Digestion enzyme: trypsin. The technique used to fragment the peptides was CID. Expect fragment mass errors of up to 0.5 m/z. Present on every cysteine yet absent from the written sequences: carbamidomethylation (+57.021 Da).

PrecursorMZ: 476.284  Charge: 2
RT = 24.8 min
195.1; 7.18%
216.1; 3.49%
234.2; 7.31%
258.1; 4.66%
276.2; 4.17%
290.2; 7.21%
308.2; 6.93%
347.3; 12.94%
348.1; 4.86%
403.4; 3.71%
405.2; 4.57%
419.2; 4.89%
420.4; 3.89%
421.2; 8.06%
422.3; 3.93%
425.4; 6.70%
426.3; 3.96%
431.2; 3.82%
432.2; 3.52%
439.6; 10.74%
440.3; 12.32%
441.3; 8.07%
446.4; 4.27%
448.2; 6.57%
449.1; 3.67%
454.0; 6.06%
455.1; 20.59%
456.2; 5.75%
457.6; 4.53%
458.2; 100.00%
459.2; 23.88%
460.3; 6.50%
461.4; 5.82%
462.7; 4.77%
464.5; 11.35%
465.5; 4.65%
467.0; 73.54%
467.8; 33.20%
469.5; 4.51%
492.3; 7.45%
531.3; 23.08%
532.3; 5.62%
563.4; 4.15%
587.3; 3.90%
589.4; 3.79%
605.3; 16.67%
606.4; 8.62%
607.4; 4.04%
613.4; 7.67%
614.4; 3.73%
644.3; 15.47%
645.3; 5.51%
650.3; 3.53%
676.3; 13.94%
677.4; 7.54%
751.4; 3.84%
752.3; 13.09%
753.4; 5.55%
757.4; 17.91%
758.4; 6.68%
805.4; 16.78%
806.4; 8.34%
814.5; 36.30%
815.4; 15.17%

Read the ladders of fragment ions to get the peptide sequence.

Precursor record: m/z 476.284 | charge 2+ | neutral mass 950.553 Da.

In the y series, reading runs from the C-terminus and begins at water plus a proton (19.018):
y2 276.2: +257.2 = possibly A + W, or C(+57.02) + P, or E + K/Q, or R + T
y3 347.3: +71.1 = A
y5 531.3: +184.0 = possibly A + L/I, or P + S
y6 644.3: +113.0 = L/I
y7 757.4: +113.1 = L/I
y8 814.5: +57.1 = G
Spacing between the final y ion and MH+: 137.1 = H

The b ladder begins at 1.007 (a proton) and is read from the N-terminus:
b2 195.1: +194.1 = possibly G + H, or P + P
b3 308.2: +113.1 = L/I
b4 421.2: +113.0 = L/I
b5 492.3: +71.1 = A
b6 605.3: +113.0 = L/I
b7 676.3: +71.0 = A
b8 805.4: +129.1 = E
Remainder from the last b ion to MH+ minus water: 128.2 = K/Q

Peptide matched to the spectrum: HGLLAIAEK, computed mass 950.555 Da. Caveat: nothing in these steps tells L from I or K from Q.

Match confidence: 99%
Ion assignments:
467.0	prec-H2O(2+)
814.5	y8
531.3	y5
757.4	y7
805.4	b8
605.3	b6
644.3	y6
815.4	y8 iso1
676.3	b7
347.3	y3
606.4	b6 iso1
806.4	b8 iso1
421.2	b4
677.4	b7 iso1
492.3	b5
195.1	b2
308.2	b3
758.4	y7 iso1
532.3	y5 iso1
645.3	y6 iso1
258.1	y2-H2O
276.2	y2
587.3	b6-H2O